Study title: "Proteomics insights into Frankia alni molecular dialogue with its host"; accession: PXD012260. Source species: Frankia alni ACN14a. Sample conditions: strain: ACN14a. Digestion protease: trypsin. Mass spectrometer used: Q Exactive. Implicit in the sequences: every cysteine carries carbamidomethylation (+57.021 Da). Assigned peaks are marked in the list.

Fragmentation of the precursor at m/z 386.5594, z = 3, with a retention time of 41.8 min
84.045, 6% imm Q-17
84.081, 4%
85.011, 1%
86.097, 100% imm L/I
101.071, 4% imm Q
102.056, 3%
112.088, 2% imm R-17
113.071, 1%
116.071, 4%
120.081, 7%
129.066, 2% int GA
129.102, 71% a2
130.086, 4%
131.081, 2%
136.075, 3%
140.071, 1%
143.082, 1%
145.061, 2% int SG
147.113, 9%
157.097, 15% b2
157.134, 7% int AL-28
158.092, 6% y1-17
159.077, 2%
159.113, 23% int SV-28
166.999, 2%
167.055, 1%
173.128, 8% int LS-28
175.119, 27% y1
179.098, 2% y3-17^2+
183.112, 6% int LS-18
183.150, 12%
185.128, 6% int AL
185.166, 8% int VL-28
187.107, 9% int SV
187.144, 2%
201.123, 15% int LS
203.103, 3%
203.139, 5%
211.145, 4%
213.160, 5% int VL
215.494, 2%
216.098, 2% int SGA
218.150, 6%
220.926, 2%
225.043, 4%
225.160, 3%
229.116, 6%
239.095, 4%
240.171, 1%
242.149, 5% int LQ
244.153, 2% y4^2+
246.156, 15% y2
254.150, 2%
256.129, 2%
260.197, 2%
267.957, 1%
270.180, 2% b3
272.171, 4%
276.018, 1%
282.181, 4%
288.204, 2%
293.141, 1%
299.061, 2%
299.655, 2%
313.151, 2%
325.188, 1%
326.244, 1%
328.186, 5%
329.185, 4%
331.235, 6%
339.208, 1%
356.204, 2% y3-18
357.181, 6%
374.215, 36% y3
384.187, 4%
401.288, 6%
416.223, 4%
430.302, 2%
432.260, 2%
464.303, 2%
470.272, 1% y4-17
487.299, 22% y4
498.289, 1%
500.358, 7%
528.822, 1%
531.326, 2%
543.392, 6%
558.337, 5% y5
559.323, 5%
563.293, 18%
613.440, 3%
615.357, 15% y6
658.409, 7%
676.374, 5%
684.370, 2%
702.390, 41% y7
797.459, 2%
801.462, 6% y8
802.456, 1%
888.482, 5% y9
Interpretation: GVLSVSGALQAR
Confidence: 99%
Elemental formula: C49H88N16O16
Calculated mass: 1156.6564 Da
Matched intensity: 68%
Species: Frankia alni
Observed mass: 1156.656 Da